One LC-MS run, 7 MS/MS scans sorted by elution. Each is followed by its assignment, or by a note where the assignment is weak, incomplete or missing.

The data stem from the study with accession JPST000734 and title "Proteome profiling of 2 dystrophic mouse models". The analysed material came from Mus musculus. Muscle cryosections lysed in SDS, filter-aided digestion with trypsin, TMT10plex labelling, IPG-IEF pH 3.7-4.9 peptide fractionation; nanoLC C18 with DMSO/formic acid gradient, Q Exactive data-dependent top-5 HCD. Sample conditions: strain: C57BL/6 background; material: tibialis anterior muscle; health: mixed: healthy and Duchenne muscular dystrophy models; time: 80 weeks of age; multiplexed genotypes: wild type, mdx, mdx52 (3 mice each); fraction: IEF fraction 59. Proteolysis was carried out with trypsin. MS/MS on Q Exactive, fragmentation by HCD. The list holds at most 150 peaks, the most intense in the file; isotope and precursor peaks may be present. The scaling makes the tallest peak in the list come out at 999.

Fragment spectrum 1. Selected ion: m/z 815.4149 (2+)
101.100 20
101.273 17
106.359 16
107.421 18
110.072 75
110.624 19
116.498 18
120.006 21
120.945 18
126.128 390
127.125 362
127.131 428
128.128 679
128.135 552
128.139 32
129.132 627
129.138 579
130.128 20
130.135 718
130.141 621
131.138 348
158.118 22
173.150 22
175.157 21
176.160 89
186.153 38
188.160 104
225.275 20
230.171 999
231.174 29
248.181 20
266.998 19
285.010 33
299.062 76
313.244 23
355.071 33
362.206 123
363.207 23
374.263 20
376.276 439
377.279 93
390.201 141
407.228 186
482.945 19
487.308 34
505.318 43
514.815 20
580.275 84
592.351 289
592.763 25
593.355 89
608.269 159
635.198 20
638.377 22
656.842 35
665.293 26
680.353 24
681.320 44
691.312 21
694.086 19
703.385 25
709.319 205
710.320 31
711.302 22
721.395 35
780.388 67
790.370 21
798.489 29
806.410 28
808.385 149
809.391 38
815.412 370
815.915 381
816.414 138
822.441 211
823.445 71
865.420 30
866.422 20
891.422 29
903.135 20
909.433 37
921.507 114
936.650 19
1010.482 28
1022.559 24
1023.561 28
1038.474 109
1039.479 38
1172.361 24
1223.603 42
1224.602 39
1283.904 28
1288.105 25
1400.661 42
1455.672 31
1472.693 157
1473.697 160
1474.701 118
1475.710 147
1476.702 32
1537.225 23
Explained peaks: 376.276 y1 | 505.318 y2 | 592.351 y3 | 721.395 y4 | 822.441 y5 | 921.507 y6 | 1022.559 y7 | 390.201 b1 | 608.269 b2 | 709.319 b3 | 808.385 b4 | 909.433 b5 | 1038.474 b6 | 487.308 y2-H2O | 703.385 y4-H2O | 1223.603 y8-NH3 | 691.312 b3-H2O | 790.370 b4-H2O | 891.422 b5-H2O | 362.206 a1 | 580.275 a2 | 681.320 a3 | 780.388 a4 | 1010.482 a6 | 806.410 parent-H2O^2 | 815.412 parent^2 | 230.171 whole tag | 126.128 reporter ion | 127.125 reporter ion | 127.131 reporter ion | 128.128 reporter ion | 128.135 reporter ion | 128.139 reporter ion | 129.132 reporter ion | 129.138 reporter ion | 130.128 reporter ion | 130.135 reporter ion | 130.141 reporter ion | 131.138 reporter ion | 231.174 whole tag 13C | 363.207 a1 13C | 377.279 y1 13C | 593.355 y3 13C | 710.320 b3 13C | 809.391 b4 13C | 815.915 parent^2 13C | 816.414 parent^2 13C2 | 823.445 y5 13C | 1023.561 y7 13C | 1039.479 b6 13C | 1224.602 y8-NH3 13C
Peptide call: (tmt)-C(cam)W(diox)TVTESEK(tmt)
Estimated probability: 90%
Modifications: a TMT 6/10/11-plex tag on the N-terminus, carbamidomethylation on C1, dioxidation on W2 and a TMT 6/10/11-plex tag on K9 | Calculated mass: 1628.8122 Da | Backbone bonds with an ion: 8 of 8 | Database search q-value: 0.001 | Protein match: Cell cycle progression protein 1 (Ccpg1, Q640L3) | Precursor neutral mass: 1628.815 Da

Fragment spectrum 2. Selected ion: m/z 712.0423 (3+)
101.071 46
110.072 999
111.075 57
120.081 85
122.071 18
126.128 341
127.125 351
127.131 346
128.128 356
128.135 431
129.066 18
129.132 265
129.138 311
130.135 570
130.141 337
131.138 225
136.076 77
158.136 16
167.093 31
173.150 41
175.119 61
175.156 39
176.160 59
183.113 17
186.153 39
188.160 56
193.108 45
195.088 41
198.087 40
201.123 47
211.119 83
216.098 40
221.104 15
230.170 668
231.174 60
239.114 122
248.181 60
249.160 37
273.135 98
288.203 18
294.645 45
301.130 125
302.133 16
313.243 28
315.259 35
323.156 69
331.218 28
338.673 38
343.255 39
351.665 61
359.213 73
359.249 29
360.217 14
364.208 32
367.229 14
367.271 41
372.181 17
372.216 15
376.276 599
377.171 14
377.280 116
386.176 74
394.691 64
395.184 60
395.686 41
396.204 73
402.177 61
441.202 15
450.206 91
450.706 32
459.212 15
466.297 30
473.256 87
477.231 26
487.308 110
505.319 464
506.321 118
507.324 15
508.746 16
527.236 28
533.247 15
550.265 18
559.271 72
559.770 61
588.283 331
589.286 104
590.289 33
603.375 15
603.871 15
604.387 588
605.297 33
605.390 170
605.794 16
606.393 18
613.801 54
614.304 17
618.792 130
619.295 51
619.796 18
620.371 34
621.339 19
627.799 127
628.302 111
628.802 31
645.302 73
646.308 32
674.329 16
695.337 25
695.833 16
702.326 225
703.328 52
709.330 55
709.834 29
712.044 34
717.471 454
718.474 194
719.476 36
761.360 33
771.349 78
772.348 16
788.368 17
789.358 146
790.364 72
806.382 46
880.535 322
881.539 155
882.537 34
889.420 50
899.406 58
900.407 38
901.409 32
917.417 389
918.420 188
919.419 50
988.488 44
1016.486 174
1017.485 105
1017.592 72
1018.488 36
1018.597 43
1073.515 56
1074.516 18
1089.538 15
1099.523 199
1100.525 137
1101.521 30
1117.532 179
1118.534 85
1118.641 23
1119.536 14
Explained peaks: 376.276 y1 | 505.319 y2 | 604.387 y3 | 717.471 y4 | 880.535 y5 | 1017.592 y6 | 1118.641 y7 | 359.213 b1 | 473.256 b2 | 588.283 b3 | 645.302 b4 | 702.326 b5 | 789.358 b6 | 917.417 b7 | 1016.486 b8 | 1117.532 b9 | 627.799 b10^2 | 709.330 b11^2 | 359.249 y1-NH3 | 487.308 y2-H2O | 771.349 b6-H2O | 899.406 b7-H2O | 1099.523 b9-H2O | 618.792 b10-H2O^2 | 331.218 a1 | 674.329 a5 | 761.360 a6 | 889.420 a7 | 988.488 a8 | 1089.538 a9 | 712.044 parent^3 | 183.113 VT-H2O internal | 198.087 SQ-H2O internal | 201.123 VT internal | 211.119 TH-CO internal | 216.098 SQ internal | 221.104 TH-H2O internal | 239.114 TH internal | 273.135 HY-CO internal | 301.130 HY internal | 402.177 THY internal | 101.071 imm Q | 110.072 imm H | 136.076 imm Y | 230.170 whole tag | 126.128 reporter ion | 127.125 reporter ion | 127.131 reporter ion | 128.128 reporter ion | 128.135 reporter ion | 129.132 reporter ion | 129.138 reporter ion | 130.135 reporter ion | 130.141 reporter ion | 131.138 reporter ion | 111.075 imm H 13C | 231.174 whole tag 13C | 302.133 HY internal 13C | 360.217 b1 13C | 377.280 y1 13C | 506.321 y2 13C | 507.324 y2 13C2 | 589.286 b3 13C | 590.289 b3 13C2 | 605.390 y3 13C | 606.393 y3 13C2 | 619.295 b10-H2O^2 13C | 619.796 b10-H2O^2 13C2 | 628.302 b10^2 13C | 628.802 b10^2 13C2 | 646.308 b4 13C | 703.328 b5 13C | 709.834 b11^2 13C | 718.474 y4 13C | 719.476 y4 13C2 | 772.348 b6-H2O 13C | 790.364 b6 13C | 881.539 y5 13C | 882.537 y5 13C2 | 900.407 b7-H2O 13C | 901.409 b7-H2O 13C2 | 918.420 b7 13C | 919.419 b7 13C2 | 1017.485 b8 13C | 1018.488 b8 13C2 | 1018.597 y6 13C | 1100.525 b9-H2O 13C | 1101.521 b9-H2O 13C2 | 1118.534 b9 13C | 1119.536 b9 13C2
Peptide call: (tmt)-ENDGGSQVTHYIVEK(tmt)
Estimated probability: 90%
Modifications: a TMT 6/10/11-plex tag on the N-terminus and a TMT 6/10/11-plex tag on K15 | Calculated mass: 2133.1108 Da | Backbone bonds with an ion: 14 of 14 | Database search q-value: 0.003 | Protein match: Titin (Ttn, A2ASS6) | Precursor neutral mass: 2133.105 Da

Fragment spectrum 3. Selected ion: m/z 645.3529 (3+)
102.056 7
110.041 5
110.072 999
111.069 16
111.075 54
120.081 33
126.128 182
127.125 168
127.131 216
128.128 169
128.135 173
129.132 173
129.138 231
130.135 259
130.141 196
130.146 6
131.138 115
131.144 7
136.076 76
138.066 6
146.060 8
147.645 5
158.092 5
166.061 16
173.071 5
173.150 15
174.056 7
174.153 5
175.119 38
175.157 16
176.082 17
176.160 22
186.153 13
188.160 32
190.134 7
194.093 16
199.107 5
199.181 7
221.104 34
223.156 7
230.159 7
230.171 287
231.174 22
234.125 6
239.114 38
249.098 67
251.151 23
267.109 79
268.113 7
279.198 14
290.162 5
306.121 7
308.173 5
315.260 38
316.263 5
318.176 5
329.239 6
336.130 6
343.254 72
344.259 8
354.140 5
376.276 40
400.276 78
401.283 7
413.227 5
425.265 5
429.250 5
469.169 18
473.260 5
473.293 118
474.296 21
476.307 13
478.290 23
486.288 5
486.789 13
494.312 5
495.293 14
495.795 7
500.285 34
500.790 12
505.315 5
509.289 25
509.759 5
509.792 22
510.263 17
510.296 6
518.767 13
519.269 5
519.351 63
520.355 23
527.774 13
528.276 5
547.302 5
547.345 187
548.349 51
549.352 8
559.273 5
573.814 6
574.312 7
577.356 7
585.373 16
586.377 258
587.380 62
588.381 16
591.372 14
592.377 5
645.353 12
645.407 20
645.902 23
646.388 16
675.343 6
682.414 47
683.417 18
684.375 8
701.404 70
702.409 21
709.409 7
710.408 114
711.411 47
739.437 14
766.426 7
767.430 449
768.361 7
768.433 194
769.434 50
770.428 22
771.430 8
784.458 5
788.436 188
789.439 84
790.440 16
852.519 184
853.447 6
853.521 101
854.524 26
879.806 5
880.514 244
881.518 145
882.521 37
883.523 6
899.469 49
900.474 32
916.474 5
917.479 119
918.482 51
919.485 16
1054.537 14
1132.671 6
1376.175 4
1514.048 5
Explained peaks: 376.276 y1 | 473.293 y2 | 586.377 y3 | 701.404 y4 | 788.436 y5 | 917.479 y6 | 1054.537 y7 | 527.774 y7^2 | 343.254 b1 | 400.276 b2 | 547.345 b3 | 710.408 b4 | 767.430 b5 | 880.514 b6 | 509.289 b7^2 | 573.814 b8^2 | 684.375 y4-NH3 | 899.469 y6-H2O | 518.767 y7-H2O^2 | 500.285 b7-H2O^2 | 315.260 a1 | 519.351 a3 | 682.414 a4 | 739.437 a5 | 852.519 a6 | 645.353 parent^3 | 223.156 LH-CO internal | 239.114 HE-CO internal | 249.098 HE-H2O internal | 251.151 LH internal | 267.109 HE internal | 308.173 GLH internal | 336.130 HES-H2O internal | 354.140 HES internal | 469.169 HESD internal | 102.056 imm E | 110.072 imm H | 120.081 imm F | 136.076 imm Y | 230.171 whole tag | 126.128 reporter ion | 127.125 reporter ion | 127.131 reporter ion | 128.128 reporter ion | 128.135 reporter ion | 129.132 reporter ion | 129.138 reporter ion | 130.135 reporter ion | 130.141 reporter ion | 130.146 reporter ion | 131.138 reporter ion | 131.144 reporter ion | 111.075 imm H 13C | 231.174 whole tag 13C | 268.113 HE internal 13C | 316.263 a1 13C | 344.259 b1 13C | 401.283 b2 13C | 474.296 y2 13C | 500.790 b7-H2O^2 13C | 509.792 b7^2 13C | 510.296 b7^2 13C2 | 519.269 y7-H2O^2 13C | 520.355 a3 13C | 528.276 y7^2 13C | 548.349 b3 13C | 549.352 b3 13C2 | 574.312 b8^2 13C | 587.380 y3 13C | 588.381 y3 13C2 | 683.417 a4 13C | 702.409 y4 13C | 711.411 b4 13C | 768.433 b5 13C | 769.434 b5 13C2 | 789.439 y5 13C | 790.440 y5 13C2 | 853.521 a6 13C | 854.524 a6 13C2 | 881.518 b6 13C | 882.521 b6 13C2 | 883.523 b6 13C3 | 900.474 y6-H2O 13C | 918.482 y6 13C | 919.485 y6 13C2
Peptide call: (tmt)-LGFYGLHESDLD(-h2o)K(tmt)
Estimated probability: 90%
Modifications: a TMT 6/10/11-plex tag on the N-terminus, dehydration on D12 and a TMT 6/10/11-plex tag on K13 | Calculated mass: 1933.0351 Da | Backbone bonds with an ion: 12 of 12 | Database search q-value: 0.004 | Protein match: 2-oxoglutarate dehydrogenase complex component E1 (Ogdh, Q60597) | Precursor neutral mass: 1933.037 Da

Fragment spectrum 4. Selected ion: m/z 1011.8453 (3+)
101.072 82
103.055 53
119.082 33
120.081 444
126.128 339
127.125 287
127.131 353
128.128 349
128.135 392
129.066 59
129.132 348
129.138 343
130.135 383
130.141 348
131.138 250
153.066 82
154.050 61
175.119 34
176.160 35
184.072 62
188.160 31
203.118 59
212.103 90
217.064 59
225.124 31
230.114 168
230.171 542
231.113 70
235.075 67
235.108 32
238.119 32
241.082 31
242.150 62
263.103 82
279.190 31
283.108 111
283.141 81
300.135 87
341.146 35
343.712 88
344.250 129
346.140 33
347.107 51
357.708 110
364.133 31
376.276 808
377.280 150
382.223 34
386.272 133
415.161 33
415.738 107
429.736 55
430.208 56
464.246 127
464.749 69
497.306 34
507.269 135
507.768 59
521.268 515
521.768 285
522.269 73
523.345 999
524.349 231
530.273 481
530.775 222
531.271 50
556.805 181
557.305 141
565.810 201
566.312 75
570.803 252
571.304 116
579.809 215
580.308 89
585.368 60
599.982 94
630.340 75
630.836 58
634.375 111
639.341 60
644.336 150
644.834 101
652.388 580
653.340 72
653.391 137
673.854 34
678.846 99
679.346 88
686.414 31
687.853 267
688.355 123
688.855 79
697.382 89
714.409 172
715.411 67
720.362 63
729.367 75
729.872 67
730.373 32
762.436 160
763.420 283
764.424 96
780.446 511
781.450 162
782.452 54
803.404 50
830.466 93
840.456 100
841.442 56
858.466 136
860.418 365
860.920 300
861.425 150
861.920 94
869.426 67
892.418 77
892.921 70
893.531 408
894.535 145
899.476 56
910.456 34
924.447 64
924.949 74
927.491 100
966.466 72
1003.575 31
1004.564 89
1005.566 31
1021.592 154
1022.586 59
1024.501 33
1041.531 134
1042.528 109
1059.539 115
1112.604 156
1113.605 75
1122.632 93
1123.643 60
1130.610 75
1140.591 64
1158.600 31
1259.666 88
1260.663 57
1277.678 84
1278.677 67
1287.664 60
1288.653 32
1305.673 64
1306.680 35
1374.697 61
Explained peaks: none
Peptide call: no peptide assigned
Precursor neutral mass: 3032.514 Da

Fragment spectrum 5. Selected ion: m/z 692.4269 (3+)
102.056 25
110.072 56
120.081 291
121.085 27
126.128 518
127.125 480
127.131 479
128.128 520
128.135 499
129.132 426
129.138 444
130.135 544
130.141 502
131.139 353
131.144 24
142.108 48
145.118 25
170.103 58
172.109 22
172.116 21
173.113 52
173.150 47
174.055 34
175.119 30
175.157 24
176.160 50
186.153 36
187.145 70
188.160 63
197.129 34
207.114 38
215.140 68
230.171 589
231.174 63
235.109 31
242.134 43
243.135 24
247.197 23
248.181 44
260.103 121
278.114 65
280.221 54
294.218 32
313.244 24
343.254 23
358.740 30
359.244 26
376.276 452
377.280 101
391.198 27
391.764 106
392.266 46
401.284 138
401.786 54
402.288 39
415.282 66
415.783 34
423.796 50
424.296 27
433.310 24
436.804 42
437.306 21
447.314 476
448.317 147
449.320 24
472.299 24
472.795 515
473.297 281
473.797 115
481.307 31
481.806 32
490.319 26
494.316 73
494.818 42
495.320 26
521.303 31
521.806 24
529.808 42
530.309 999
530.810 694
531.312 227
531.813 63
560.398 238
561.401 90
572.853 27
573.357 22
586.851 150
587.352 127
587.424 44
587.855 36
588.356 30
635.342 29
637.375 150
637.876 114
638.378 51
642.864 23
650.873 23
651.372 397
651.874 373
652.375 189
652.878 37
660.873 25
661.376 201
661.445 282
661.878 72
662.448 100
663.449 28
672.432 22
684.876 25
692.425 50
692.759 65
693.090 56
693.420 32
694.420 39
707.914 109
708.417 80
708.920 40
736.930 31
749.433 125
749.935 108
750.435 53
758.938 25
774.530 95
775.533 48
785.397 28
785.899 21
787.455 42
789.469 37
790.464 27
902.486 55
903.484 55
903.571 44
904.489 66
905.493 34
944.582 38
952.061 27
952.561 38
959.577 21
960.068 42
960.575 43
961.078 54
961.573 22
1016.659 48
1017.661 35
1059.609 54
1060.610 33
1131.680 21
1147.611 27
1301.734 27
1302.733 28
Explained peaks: none
Peptide call: no confident match
Precursor neutral mass: 2074.259 Da

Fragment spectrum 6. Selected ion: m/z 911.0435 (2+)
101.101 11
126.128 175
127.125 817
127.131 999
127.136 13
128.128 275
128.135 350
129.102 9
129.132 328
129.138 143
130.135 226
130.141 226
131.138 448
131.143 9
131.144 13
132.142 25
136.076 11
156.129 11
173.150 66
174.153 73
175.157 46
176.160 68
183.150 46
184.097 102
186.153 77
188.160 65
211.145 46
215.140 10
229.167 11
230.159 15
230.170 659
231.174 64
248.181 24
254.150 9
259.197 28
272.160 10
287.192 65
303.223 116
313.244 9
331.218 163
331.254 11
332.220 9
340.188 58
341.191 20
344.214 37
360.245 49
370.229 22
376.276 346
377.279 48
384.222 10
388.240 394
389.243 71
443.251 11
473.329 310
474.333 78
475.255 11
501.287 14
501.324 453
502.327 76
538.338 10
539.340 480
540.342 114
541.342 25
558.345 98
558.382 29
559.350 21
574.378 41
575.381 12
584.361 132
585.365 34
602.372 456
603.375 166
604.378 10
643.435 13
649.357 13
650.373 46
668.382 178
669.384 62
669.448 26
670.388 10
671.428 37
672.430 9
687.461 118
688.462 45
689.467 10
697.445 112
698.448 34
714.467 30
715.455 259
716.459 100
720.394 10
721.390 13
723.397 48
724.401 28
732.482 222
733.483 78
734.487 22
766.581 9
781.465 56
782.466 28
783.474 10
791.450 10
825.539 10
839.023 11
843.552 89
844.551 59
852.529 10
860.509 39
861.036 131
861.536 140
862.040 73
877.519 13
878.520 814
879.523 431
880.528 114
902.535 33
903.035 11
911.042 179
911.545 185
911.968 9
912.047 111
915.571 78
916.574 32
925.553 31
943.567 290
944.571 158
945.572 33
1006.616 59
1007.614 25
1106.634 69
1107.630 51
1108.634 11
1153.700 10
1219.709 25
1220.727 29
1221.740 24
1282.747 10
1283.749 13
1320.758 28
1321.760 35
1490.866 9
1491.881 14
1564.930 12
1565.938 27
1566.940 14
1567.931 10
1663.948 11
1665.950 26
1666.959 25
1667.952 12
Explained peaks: 376.276 y1 | 539.340 y2 | 668.382 y3 | 781.465 y4 | 878.520 y5 | 1106.634 y6 | 1219.709 y7 | 1320.758 y8 | 1490.866 y10 | 331.218 b1 | 388.240 b2 | 501.324 b3 | 602.372 b4 | 715.455 b5 | 943.567 b6 | 1153.700 b8 | 1282.747 b9 | 650.373 y3-H2O | 860.509 y5-H2O | 370.229 b2-H2O | 584.361 b4-H2O | 697.445 b5-H2O | 925.553 b6-H2O | 303.223 a1 | 360.245 a2 | 473.329 a3 | 574.378 a4 | 687.461 a5 | 915.571 a6 | 902.535 parent-NH3^2 | 911.042 parent^2 | 183.150 PL-CO internal | 211.145 PL internal | 215.140 IT internal | 254.150 GIT-H2O internal | 272.160 GIT internal | 340.188 PLE internal | 443.251 TLK(succ) internal | 136.076 imm Y | 230.170 whole tag | 126.128 reporter ion | 127.125 reporter ion | 127.131 reporter ion | 127.136 reporter ion | 128.128 reporter ion | 128.135 reporter ion | 129.132 reporter ion | 129.138 reporter ion | 130.135 reporter ion | 130.141 reporter ion | 131.138 reporter ion | 131.143 reporter ion | 131.144 reporter ion | 132.142 reporter ion 13C | 231.174 whole tag 13C | 332.220 b1 13C | 341.191 PLE internal 13C | 377.279 y1 13C | 389.243 b2 13C | 474.333 a3 13C | 502.327 b3 13C | 540.342 y2 13C | 541.342 y2 13C2 | 575.381 a4 13C | 585.365 b4-H2O 13C | 603.375 b4 13C | 604.378 b4 13C2 | 669.384 y3 13C | 670.388 y3 13C2 | 688.462 a5 13C | 689.467 a5 13C2 | 698.448 b5-H2O 13C | 716.459 b5 13C | 782.466 y4 13C | 783.474 y4 13C2 | 879.523 y5 13C | 880.528 y5 13C2 | 903.035 parent-NH3^2 13C | 911.545 parent^2 13C | 912.047 parent^2 13C2 | 916.574 a6 13C | 944.571 b6 13C | 945.572 b6 13C2 | 1107.630 y6 13C | 1108.634 y6 13C2 | 1283.749 b9 13C | 1321.760 y8 13C | 1491.881 y10 13C
Peptide call: (tmt)-TGITLK(succ)PLEYK(tmt)
Estimated probability: 90%
Modifications: a TMT 6/10/11-plex tag on the N-terminus, succinylation on K6 and a TMT 6/10/11-plex tag on K11 | Calculated mass: 1820.0701 Da | Backbone bonds with an ion: 10 of 10 | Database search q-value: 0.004 | Protein match: Myosin-binding protein C, fast-type (Mybpc2, Q5XKE0) | Precursor neutral mass: 1820.072 Da

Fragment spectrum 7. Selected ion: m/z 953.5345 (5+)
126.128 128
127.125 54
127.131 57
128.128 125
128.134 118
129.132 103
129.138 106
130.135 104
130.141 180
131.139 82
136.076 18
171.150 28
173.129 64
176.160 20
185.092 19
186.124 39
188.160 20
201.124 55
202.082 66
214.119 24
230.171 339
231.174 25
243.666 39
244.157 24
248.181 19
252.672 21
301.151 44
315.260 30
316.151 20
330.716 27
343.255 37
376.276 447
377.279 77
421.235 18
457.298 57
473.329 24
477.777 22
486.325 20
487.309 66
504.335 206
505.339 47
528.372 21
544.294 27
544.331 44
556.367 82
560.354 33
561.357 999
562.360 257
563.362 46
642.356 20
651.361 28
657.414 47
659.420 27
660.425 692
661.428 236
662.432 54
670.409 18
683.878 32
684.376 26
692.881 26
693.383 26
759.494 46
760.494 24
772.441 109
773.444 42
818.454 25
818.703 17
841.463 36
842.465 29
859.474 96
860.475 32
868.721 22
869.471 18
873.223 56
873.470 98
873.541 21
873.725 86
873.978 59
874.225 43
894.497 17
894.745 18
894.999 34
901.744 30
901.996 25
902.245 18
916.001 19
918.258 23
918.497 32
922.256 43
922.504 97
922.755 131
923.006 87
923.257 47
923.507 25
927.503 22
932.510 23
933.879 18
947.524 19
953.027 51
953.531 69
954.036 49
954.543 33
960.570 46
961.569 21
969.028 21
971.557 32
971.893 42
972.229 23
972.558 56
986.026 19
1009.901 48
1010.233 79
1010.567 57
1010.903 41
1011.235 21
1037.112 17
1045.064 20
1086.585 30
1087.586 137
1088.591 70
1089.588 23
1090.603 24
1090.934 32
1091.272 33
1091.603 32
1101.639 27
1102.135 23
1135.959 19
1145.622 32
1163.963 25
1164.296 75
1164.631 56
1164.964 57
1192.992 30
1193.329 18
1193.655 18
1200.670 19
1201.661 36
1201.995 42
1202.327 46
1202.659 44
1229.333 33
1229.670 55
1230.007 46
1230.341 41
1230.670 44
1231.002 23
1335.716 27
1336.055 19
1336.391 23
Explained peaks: 376.276 y1 | 504.335 y2 | 252.672 y2^2 | 561.357 y3 | 660.425 y4 | 330.716 y4^2 | 759.494 y5 | 873.541 y6 | 960.570 y7 | 343.255 b1 | 457.298 b2 | 556.367 b3 | 657.414 b4 | 772.441 b5 | 859.474 b6 | 972.558 b7 | 1087.586 b8 | 1200.670 b9 | 1037.112 b15^2 | 1101.639 b16^2 | 971.557 b20^3 | 1009.901 b21^3 | 1090.603 b24^3 | 1163.963 b26^3 | 1201.661 b27^3 | 486.325 y2-H2O | 487.309 y2-NH3 | 244.157 y2-NH3^2 | 544.331 y3-NH3 | 841.463 b6-H2O | 315.260 a1 | 528.372 a3 | 173.129 VT-CO internal | 186.124 NV-CO internal | 201.124 VT internal | 202.082 SN internal | 214.119 NV internal | 301.151 VSN internal | 316.151 VTD internal | 136.076 imm Y | 230.171 whole tag | 126.128 reporter ion | 127.125 reporter ion | 127.131 reporter ion | 128.128 reporter ion | 128.134 reporter ion | 129.132 reporter ion | 129.138 reporter ion | 130.135 reporter ion | 130.141 reporter ion | 131.139 reporter ion | 231.174 whole tag 13C | 377.279 y1 13C | 505.339 y2 13C | 562.360 y3 13C | 563.362 y3 13C2 | 661.428 y4 13C | 662.432 y4 13C2 | 760.494 y5 13C | 773.444 b5 13C | 842.465 b6-H2O 13C | 860.475 b6 13C | 961.569 y7 13C | 971.893 b20^3 13C | 972.229 b20^3 13C2 | 1010.233 b21^3 13C | 1010.567 b21^3 13C2 | 1010.903 b21^3 13C3 | 1088.591 b8 13C | 1089.588 b8 13C2 | 1090.934 b24^3 13C | 1091.272 b24^3 13C2 | 1091.603 b24^3 13C3 | 1102.135 b16^2 13C | 1164.296 b26^3 13C | 1164.631 b26^3 13C2 | 1164.964 b26^3 13C3 | 1201.995 b27^3 13C | 1202.327 b27^3 13C2 | 1202.659 b27^3 13C3
Peptide call: (tmt)-INVTDSLDLTTLSIK(tmt)ETHK(tmt)DDGGQYGITVSNVVGQK(tmt) selected as M+1
Estimated probability: 98%
Modifications: a TMT 6/10/11-plex tag on the N-terminus, a TMT 6/10/11-plex tag on K15, a TMT 6/10/11-plex tag on K19 and a TMT 6/10/11-plex tag on K36 | Calculated mass: 4761.6212 Da | Backbone bonds with an ion: 23 of 35 | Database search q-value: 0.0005 | Precursor neutral mass: 4762.636 Da (M+1 peak)